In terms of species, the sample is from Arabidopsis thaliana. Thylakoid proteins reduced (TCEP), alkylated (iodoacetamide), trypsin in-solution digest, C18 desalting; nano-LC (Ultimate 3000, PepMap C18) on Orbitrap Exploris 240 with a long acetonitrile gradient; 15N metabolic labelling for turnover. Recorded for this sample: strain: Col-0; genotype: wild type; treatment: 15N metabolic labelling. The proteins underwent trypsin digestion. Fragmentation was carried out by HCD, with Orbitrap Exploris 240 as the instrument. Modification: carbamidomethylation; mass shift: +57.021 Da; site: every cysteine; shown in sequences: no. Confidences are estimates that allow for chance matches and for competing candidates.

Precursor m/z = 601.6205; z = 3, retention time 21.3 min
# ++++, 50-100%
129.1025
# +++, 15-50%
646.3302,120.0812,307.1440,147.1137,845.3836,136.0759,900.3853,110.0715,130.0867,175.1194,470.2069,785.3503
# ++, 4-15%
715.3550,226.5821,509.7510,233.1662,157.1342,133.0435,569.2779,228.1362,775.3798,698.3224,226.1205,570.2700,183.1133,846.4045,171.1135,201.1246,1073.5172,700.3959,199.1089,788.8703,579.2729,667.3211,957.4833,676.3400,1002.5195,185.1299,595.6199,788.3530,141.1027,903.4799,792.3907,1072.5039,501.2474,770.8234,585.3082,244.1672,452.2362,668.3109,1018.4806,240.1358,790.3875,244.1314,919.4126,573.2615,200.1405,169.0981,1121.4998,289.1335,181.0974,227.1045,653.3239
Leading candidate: LNFRDEKDSEVYCK - 99%
Formula: C77H119N21O27S; Theoretical neutral mass: 1801.8305 Da; Bond coverage: 11 of 13; Observed mass: 1801.840 Da
Matched peaks:
F immonium: 120.0812
y1-H2O: 129.1025
y1-NH3: 130.0867
C(cam) immonium: 133.0435
Y immonium: 136.0759
y1: 147.1137
a2: 200.1405
b2: 228.1362
int. KD: 244.1314
y2-H2O: 289.1335
y2: 307.1440
b7^2: 452.2362
y3: 470.2069
b8-NH3^2: 501.2474
b8^2: 509.7510
y4: 569.2779
parent-H2O^3: 595.6199
b5: 646.3302
b11^2: 667.3211
y5: 698.3224
b6: 775.3798
y6: 785.3503
y12^2: 788.3530
y13^2: 845.3836
y7: 900.3853
b7: 903.4799
b8: 1018.4806